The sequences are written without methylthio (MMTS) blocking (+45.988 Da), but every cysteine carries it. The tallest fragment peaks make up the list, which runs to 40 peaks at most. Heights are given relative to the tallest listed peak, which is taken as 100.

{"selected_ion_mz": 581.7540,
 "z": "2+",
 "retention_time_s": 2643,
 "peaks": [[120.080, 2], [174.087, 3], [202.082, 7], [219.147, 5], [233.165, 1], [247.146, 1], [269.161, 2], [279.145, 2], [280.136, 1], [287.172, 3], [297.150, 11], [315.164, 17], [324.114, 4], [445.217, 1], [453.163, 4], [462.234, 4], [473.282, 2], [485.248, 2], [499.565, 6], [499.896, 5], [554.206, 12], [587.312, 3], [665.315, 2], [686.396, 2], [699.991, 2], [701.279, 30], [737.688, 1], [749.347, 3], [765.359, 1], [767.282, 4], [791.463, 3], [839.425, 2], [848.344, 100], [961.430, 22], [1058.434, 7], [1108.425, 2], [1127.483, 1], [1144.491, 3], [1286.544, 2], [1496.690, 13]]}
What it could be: {"NSIFFTECR": "99%"}
PTMs: only the fixed ones | Molecular formula: C50H75N13O15S2 | Calculated mass: 1161.4947 Da | Share of listed intensity explained: 73% | Bond coverage: 6 of 8 | Organism: Trypanosoma brucei | Precursor neutral mass: 1161.493 Da | Order not shown by the fragments: N1-S2, C8-R9
What each peak is:
  120.08 Imm-F
  174.09 a2
  202.08 b2
  287.17 a3
  297.15 b3-H2O
  315.16 b3
  324.11 y2
  445.22 b4-NH3
  453.16 y3
  462.23 b4
  554.21 y4
  701.28 y5
  848.34 y6
  961.43 y7

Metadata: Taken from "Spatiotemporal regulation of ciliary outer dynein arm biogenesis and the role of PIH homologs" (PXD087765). Organism of origin: Trypanosoma brucei. Digestion protease: trypsin. Source instrument: TripleTOF 5600.